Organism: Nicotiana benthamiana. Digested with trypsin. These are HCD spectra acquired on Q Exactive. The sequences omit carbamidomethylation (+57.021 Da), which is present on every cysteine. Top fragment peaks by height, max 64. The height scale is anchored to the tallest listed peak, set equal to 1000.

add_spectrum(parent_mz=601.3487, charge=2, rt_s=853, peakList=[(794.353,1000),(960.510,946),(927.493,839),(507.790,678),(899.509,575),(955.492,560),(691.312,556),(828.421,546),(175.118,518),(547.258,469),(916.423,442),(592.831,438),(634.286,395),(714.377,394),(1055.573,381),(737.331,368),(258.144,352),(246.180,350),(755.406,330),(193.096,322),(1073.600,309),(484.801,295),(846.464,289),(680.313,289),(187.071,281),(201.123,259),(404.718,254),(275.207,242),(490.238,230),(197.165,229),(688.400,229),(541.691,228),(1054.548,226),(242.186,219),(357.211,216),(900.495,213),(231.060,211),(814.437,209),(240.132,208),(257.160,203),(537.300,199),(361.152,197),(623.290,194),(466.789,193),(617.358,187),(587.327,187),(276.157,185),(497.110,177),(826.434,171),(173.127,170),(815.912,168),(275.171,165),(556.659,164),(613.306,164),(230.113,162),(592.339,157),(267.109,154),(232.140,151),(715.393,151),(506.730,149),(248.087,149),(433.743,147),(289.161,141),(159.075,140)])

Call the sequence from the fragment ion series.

Precursor m/z 601.3487, charge 2+, neutral mass 1200.683 Da.

With water plus a proton (19.018) as the starting point, the y ladder from the C-terminus reads:
y2 275.171: +256.153 = a gap that could be K + Q
y ion 617.358: +342.187 = a gap that could be R + W
y ion 688.400: +71.042 = A
y ion 846.464: +158.064 = a gap that could be A + S, or G + T
y ion 960.510: +114.046 = N
y ion 1073.600: +113.090 = L/I
Delta mass, final y ion to intact peptide (MH+): 128.09 = K

b fragments, read from the N-terminus, starting with one proton (1.007):
b2 242.186: +241.179 = a gap that could be K + L/I
b ion 814.437: +572.251 = a gap that this step does not resolve
b ion 1055.573: +241.136 = a gap that could be L/I + Q
Gap from the last b ion to MH+ - H2O: 128.11 = K

From b 814.437, y 617.358 and the neutral mass: 229.10 = a gap that could be Q + T
From b 814.437, y 275.171 and the neutral mass: 113.09 = L/I
From b 1055.573, y 275.171 and the neutral mass: 128.05 = Q

That gives KLN[158.064 Da]A[229.10 Da]LQK; these steps do not settle the rest. L is written for L/I.

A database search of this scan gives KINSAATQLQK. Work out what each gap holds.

The gap of 158.064 is SA, calculated 158.069.
The gap of 229.10 is TQ, calculated 229.106.
Total: 1200.683 Da calculated, 1200.683 Da from the precursor.

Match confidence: 99%
Interpreted peaks:
internal SAA 230.113
b2 242.186
y2-H2O 257.160
y2-NH3 258.144
y2 275.171
y10^2 537.300
p-H2O^2 592.339
p-NH3^2 592.831
y5 617.358
y6 688.400
b8 814.437
y8 846.464
y9 960.510
b10 1055.573
y10 1073.600
Probably co-isolated: EGGYGGGGGYGGGR [z=2] - y1 175.118, b2 187.071, y2 232.140, y3 289.161, y7 623.290, y8 680.313, y9 737.331, y10 794.353